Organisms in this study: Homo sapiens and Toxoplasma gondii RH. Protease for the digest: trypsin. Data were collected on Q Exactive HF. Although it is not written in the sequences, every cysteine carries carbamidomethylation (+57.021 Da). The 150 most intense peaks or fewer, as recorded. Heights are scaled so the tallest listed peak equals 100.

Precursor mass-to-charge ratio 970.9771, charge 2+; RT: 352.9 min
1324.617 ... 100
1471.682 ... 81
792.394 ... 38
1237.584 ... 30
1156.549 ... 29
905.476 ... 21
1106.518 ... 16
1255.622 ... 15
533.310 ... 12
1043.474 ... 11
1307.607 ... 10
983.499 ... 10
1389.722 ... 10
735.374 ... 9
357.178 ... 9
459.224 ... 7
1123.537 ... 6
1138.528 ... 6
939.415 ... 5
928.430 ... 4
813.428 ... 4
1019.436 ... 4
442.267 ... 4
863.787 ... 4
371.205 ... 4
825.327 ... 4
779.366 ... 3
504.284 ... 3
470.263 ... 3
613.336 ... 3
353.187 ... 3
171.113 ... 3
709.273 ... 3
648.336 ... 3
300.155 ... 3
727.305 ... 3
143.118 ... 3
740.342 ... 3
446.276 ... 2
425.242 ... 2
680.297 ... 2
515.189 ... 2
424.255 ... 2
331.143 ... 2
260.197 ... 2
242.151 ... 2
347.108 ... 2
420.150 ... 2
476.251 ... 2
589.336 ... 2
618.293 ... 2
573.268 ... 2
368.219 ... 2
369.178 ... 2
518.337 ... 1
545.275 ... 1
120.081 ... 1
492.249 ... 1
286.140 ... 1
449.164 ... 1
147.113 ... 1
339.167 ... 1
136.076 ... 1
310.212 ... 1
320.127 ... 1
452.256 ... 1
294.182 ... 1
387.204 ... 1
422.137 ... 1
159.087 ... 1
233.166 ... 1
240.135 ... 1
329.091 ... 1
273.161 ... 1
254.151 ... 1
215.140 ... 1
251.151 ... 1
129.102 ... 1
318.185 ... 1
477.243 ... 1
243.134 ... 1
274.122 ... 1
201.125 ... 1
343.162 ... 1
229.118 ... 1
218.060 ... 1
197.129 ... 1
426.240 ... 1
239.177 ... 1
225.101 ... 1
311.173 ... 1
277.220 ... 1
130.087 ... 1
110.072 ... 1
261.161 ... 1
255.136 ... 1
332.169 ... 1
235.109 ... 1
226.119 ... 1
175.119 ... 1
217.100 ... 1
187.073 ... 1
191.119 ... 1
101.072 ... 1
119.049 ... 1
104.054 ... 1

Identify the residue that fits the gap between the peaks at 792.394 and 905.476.
The distance between the peaks is 113.082, which fits the residue mass of leucine or isoleucine (L/I), 113.084.

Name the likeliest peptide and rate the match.
GLADLFSNW[+31.9898]LGSDSWLK [very likely, 90%]

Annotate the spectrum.
147.113: y1
260.197: y2
446.276: y3
533.310: y4
648.336: y5
735.374: y6
792.394: y7
905.476: y8
1123.537: y9
1237.584: y10
1324.617: y11
1471.682: y12
171.113: b2
242.151: b3
357.178: b4
470.263: b5
129.102: y1-H2O
130.087: y1-NH3
1106.518: y9-NH3
1307.607: y11-NH3
339.167: b4-H2O
452.256: b5-H2O
143.118: a2
442.267: a5
187.073: int. AD
201.125: int. DL-CO
217.100: int. FS-H2O
229.118: int. DL
233.166: int. LF-CO
235.109: int. FS
261.161: int. LF
300.155: int. LAD
387.204: int. SWL
420.150: int. SNW[+31.9898]
120.081: imm(F)

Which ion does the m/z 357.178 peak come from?
The ion observed at m/z 357.178 is b4. It represents the first 4 residues (GLAD), charge 1+.

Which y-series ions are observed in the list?
y1, y2, y3, y4, y5, y6, y7, y8, y9, y10, y11 and y12.

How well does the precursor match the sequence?
Compared with the calculated m/z (970.9731), the error amounts to +4.1 ppm.

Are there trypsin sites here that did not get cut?
There are none.